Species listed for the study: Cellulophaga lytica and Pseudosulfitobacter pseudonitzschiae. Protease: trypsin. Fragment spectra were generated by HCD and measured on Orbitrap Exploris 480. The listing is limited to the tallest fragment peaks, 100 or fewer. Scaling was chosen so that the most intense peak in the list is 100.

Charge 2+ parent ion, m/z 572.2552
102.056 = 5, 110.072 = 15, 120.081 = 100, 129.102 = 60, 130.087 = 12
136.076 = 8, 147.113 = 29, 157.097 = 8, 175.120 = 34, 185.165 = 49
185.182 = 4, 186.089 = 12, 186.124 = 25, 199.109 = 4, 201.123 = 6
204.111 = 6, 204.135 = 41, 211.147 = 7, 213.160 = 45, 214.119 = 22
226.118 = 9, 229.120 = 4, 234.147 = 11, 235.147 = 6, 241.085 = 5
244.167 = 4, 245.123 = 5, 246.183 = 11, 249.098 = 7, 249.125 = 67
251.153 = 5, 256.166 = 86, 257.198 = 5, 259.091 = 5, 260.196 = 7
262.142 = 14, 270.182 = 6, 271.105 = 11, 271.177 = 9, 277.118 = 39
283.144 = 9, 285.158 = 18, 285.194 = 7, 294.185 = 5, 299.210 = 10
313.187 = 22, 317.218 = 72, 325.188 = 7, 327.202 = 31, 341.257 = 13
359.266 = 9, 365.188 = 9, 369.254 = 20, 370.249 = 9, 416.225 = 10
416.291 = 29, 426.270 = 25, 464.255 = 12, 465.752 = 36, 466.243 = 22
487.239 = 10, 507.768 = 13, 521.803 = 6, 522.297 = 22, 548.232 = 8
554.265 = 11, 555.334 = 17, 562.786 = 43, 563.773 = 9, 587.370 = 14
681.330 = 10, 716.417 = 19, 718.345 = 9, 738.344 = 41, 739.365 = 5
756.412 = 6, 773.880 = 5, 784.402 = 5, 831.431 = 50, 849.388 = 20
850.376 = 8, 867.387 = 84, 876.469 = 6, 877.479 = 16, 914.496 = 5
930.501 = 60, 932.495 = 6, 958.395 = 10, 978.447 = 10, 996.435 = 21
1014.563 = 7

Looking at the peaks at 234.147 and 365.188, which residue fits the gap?
Observed 131.041, residue mass 131.040, matched to methionine (M).

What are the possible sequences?
FEEGSQTMSK
Assignment confidence: confident

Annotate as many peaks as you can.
{"y1": 147.11, "y2": 234.15, "y3": 365.19, "y6": 681.33, "y7": 738.34, "y8": 867.39, "y9": 996.44, "b2": 277.12, "y1-H2O": 129.10, "y1-NH3": 130.09, "y8-H2O": 849.39, "y8-NH3": 850.38, "a2": 249.13, "immonium E": 102.06, "immonium F": 120.08}

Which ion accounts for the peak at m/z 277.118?
The peak at m/z 277.118 comes from b2, that is, the first 2 residues (FE), charge 1+.

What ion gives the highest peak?
The peak at m/z 120.081 is assigned to immonium F, which represents the immonium ion of phenylalanine.